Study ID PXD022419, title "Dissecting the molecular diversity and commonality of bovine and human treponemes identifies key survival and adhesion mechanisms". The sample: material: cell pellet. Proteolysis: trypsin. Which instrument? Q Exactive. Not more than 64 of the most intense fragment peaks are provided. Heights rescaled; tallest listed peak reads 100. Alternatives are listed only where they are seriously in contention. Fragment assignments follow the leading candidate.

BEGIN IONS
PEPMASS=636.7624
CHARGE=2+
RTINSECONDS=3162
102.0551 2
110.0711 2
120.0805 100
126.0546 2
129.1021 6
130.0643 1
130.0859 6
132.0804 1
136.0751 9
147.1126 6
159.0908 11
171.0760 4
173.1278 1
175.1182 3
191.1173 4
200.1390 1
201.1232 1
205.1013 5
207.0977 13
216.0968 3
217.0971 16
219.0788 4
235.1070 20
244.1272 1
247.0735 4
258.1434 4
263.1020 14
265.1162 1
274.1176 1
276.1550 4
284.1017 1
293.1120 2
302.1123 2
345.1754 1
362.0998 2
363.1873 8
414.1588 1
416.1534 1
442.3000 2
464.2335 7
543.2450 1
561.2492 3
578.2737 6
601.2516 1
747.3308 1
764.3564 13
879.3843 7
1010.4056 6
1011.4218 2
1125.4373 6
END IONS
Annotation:
- 147.1126: y1 +K
- 276.1550: y2 +E
- 363.1873: y3 +S
- 464.2335: y4 +T
- 578.2737: y5 +N
- 764.3564: y6 +W
- 879.3843: y7 +D
- 1125.4373: y9 +DM
- 263.1020: b2 +FD
- 129.1021: y1-H2O
- 130.0859: y1-NH3
- 258.1434: y2-H2O
- 345.1754: y3-H2O
- 561.2492: y5-NH3
- 747.3308: y6-NH3
- 235.1070: a2
- 216.0968: int. NT
- 219.0788: int. DM-CO
- 247.0735: int. DM
- 274.1176: int. DW-CO
- 302.1123: int. DW
- 362.0998: int. DMD
- 416.1534: int. DWN
- 102.0551: imm E
- 120.0805: imm F
- 159.0908: imm W
Hits:
* FDMDWNTSEK [99%]
Mods: none
Molecular formula: C55H77N13O20S
Observed mass: 1271.510 Da
Order not shown by the fragments: none